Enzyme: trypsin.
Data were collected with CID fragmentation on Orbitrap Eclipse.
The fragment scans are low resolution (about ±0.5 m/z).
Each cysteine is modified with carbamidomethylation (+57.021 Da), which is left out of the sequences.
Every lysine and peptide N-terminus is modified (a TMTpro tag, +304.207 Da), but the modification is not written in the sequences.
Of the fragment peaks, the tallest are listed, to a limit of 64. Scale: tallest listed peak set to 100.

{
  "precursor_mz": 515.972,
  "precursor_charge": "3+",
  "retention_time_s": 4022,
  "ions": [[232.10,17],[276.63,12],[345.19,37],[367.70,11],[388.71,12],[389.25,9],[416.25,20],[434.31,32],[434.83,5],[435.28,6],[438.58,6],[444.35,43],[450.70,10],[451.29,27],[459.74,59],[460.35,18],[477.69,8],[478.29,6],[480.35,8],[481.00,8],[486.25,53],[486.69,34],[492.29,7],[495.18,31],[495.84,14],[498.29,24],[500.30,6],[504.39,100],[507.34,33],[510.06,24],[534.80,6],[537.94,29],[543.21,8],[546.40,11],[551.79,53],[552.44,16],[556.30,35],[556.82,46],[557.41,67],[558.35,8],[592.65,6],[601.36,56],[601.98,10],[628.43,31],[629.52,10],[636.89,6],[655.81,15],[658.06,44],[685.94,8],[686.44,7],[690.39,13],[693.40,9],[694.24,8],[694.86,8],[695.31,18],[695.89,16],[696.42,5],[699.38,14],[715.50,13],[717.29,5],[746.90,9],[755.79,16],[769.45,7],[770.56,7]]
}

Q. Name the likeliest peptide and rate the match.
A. GLAGNNSALVLGR
Confidence: 99%

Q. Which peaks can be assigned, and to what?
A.
y2 +GR 232.10
y3 +L 345.19
y4 +V 444.35
y5 +L 557.41
y6 +A 628.43
y7 +S 715.50
b3 +GLA 546.40
b5 +GN 717.29
b6(2+) +N 416.25
b7(2+) +S 459.74
b8(2+) +A 495.18
b9(2+) +L 551.79
b10(2+) +V 601.36
b11(2+) +L 658.06
b12(2+) +G 686.44
b5-H2O 699.38
b8-H2O(2+) 486.25
p-H2O(3+) 510.06
y5 iso1 558.35
y6 iso1 629.52